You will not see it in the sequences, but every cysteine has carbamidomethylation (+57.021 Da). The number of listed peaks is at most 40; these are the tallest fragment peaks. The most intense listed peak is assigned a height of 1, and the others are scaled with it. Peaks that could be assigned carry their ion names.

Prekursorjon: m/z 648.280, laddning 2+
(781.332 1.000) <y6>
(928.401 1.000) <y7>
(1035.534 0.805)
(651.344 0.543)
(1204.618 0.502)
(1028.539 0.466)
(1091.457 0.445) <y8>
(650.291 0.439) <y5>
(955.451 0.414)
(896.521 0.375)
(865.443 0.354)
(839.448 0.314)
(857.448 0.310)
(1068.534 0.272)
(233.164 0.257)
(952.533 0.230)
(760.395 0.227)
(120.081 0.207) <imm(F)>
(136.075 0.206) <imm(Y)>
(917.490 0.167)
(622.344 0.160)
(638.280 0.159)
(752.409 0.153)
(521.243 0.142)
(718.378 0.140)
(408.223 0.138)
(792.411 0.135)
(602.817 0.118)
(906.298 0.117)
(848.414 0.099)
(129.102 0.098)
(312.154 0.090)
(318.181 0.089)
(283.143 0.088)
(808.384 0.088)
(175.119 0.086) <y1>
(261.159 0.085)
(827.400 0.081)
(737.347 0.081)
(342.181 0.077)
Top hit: GFYFMEMNTR
Assignment confidence: 99%
Explained intensity: 31% | Cleavages seen: 5 of 9 | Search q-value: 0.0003 | Source protein: Biotin carboxylase (PPAR00522_LOCUS12095, A0A7S0YER7) | Protein positions: 322-331 | Stretches of unproven order: G1-F2, E6-T9

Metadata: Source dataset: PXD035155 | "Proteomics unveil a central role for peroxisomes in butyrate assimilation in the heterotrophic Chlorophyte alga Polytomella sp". In terms of species, the sample is from Polytomella sp. SAG 198.80. Total cell proteins stacked in 12% SDS-PAGE, in-gel trypsin digestion; nanoLC-MS/MS on Ultimate 3000 RSLCnano with C18 column (80 min gradient) and Q Exactive HF; label-free MS1 quantification. Sample details: strain: SAG 198.80; material: cells; medium: HBP medium with butyrate (1 gC/L); time: exponential growth phase. Proteins were cut into peptides with trypsin. Data acquired on Q Exactive HF.